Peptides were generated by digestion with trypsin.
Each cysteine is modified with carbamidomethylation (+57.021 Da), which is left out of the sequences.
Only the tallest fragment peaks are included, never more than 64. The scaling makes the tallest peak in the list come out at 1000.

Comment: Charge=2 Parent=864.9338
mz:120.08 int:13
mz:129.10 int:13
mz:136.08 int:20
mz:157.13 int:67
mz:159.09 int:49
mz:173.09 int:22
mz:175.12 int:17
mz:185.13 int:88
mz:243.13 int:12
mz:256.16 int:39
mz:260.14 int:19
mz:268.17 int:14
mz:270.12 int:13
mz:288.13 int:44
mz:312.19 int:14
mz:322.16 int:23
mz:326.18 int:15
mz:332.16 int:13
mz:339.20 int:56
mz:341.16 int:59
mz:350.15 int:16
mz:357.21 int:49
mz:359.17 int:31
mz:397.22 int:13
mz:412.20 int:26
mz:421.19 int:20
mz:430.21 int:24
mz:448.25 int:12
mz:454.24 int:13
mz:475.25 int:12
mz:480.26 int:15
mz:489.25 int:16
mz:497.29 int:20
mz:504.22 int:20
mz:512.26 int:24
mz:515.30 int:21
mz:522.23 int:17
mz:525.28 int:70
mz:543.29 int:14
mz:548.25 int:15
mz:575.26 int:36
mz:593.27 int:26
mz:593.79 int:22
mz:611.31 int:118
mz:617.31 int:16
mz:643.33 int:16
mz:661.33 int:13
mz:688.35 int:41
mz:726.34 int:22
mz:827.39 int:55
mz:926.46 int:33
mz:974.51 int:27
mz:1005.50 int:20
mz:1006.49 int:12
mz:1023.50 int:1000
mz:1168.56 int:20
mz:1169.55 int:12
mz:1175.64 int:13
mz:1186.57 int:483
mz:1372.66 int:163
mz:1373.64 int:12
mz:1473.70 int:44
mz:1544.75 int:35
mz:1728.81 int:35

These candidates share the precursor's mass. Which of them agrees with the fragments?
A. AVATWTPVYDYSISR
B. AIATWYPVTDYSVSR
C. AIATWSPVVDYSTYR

Candidate B, AIATWYPVTDYSVSR. Tally of matched b and y ions: 1 for A, 17 for B and 10 for C.

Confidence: 99%
Explained peaks:
175.12  y1
448.25  y4
611.31  y5
726.34  y6
827.39  y7
926.46  y8
1023.50  y9
512.26  y9^2+
1186.57  y10
593.79  y10^2+
1372.66  y11
1473.70  y12
1544.75  y13
185.13  b2
256.16  b3
357.21  b4
543.29  b5
1005.50  y9-H2O
1006.49  y9-NH3
1168.56  y10-H2O
1169.55  y10-NH3
339.20  b4-H2O
525.28  b5-H2O
688.35  b6-H2O
157.13  a2
515.30  a5
173.09  internal AT
260.14  internal TW-CO
270.12  internal TW-H2O
288.13  internal TW
322.16  internal WY-CO
341.16  internal ATW-H2O
350.15  internal WY
359.17  internal ATW
522.23  internal ATWY
548.25  internal TWYP
136.08  imm. Y
159.09  imm. W